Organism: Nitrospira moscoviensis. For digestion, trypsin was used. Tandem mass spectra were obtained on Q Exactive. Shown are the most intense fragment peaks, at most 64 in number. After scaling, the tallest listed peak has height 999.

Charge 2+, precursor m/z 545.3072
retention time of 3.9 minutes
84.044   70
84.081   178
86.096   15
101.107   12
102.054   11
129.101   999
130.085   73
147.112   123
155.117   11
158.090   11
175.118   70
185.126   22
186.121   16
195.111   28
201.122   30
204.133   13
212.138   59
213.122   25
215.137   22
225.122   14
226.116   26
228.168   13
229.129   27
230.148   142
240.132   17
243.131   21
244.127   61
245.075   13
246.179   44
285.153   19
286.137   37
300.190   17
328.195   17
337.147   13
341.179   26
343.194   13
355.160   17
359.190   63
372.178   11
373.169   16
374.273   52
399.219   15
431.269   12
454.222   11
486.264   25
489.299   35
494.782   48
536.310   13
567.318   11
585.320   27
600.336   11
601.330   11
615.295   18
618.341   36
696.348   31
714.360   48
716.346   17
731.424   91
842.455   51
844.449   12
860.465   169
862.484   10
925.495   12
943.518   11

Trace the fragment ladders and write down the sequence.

The precursor at m/z 545.3072, charge 2+, has a neutral mass of 1088.600 Da.

With water plus a proton (19.018) as the starting point, the y ladder from the C-terminus reads:
y1 147.112: +128.094 = K
y2 246.179: +99.067 = V
y3 374.273: +128.094 = K
y4 489.299: +115.026 = D
y5 618.341: +129.042 = E
y6 731.424: +113.083 = L/I
y7 860.465: +129.041 = E
Remainder from the last y ion to MH+: 229.14 = possibly K + T (order not shown)

The b series is read from the N-terminus and starts from a proton (1.007):
b2 230.148: +229.141 = possibly K + T (order not shown)
b3 359.190: +129.042 = E
b 716.346: +357.156 = a gap (residues unknown)
Step from the final b ion to the whole peptide (MH+ - H2O): 355.25 = a gap (residues unknown)

From these steps alone: {229.141}ELEDKVK. Each L may be isoleucine.

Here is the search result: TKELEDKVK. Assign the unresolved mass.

TK accounts for the 229.141 gap (calc. 229.143).
Its calculated mass is 1088.608 Da, and the precursor gives 1088.600.

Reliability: 0.99
Peak identities: {"y1": 147.112, "y2": 246.179, "y3": 374.273, "y4": 489.299, "y5": 618.341, "y6": 731.424, "y7": 860.465, "y8²⁺": 494.782, "b2": 230.148, "b3": 359.190, "b6": 716.346, "y1-H2O": 129.101, "y1-NH3": 130.085, "y2-H2O": 228.168, "y5-H2O": 600.336, "y7-H2O": 842.455, "b2-H2O": 212.138, "b2-NH3": 213.122, "b3-H2O": 341.179, "b8-H2O": 925.495, "internal DKV": 343.194, "internal EDK-H2O": 355.160, "internal EDK": 373.169, "Imm-E-H2O": 84.044, "Imm-K-NH3": 84.081, "Imm-L/I": 86.096, "Imm-K": 101.107, "Imm-E": 102.054}